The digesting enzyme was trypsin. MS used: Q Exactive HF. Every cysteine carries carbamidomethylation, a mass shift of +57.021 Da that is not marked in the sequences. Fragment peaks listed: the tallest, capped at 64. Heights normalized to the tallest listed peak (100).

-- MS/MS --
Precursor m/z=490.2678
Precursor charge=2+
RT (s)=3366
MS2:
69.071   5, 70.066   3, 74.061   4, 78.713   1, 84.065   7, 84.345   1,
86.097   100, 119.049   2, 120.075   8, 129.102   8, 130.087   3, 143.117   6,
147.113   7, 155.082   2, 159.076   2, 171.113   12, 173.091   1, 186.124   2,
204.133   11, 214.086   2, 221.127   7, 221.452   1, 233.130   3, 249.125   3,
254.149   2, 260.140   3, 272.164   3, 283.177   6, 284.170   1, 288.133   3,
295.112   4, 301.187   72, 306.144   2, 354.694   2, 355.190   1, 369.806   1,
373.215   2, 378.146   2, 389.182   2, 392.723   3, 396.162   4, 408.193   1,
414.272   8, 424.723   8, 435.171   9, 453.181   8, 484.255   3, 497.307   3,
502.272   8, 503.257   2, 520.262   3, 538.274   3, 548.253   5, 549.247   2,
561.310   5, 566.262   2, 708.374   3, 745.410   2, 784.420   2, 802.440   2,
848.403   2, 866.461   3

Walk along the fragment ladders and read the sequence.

The neutral mass calculated from the precursor m/z 490.2678 and charge 2+ is 978.521 Da.

y ions read from the C-terminal end; the starting point is water plus a proton (19.018):
y1 147.113: +128.095 = K
y2 204.133: +57.020 = G
y3 301.187: +97.054 = P
y4 414.272: +113.085 = L/I
y5 561.310: +147.038 = M(+15.99)
y6 708.374: +147.064 = F
Step from the last y ion to MH+: 271.15 = a gap, not read here

b ladder, read from the N-terminal end, beginning with a proton (1.007):
b2 171.113: +170.106 = possibly A + V, or G + L/I (order not shown)
b3 272.164: +101.051 = T
b5 566.262: +294.098 = possibly F + M(+15.99), or M + Y (order not shown)

Putting the steps together: [170.106]TFM[Oxidation]LPGK. This is not a full sequence. Leu and Ile weigh the same, so both are written L.

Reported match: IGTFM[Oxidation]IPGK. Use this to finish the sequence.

Gap 170.106 -> IG (170.106)
Its calculated mass is 978.521 Da, and the precursor gives 978.521.

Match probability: 99%
Peak assignments:
147.113: y1
204.133: y2
301.187: y3
414.272: y4
561.310: y5
708.374: y6
354.694: y6(2+)
171.113: b2
272.164: b3
566.262: b5
129.102: y1-H2O
130.087: y1-NH3
186.124: y2-H2O
283.177: y3-H2O
497.307: y5-CH4SO
802.440: y8-CH4SO
424.723: y8-H2O(2+)
254.149: b3-H2O
548.253: b5-H2O
143.117: a2
155.082: int(PG)
159.076: int(GT)
221.127: int(TF-CO)
249.125: int(TF)
288.133: int(GTF-H2O)
295.112: int(FM[Oxidation])
306.144: int(GTF)
378.146: int(TFM[Oxidation]-H2O)
396.162: int(TFM[Oxidation])
408.193: int(FM[Oxidation]I)
453.181: int(GTFM[Oxidation])
70.066: Imm-P
74.061: Imm-T
86.097: Imm-L/I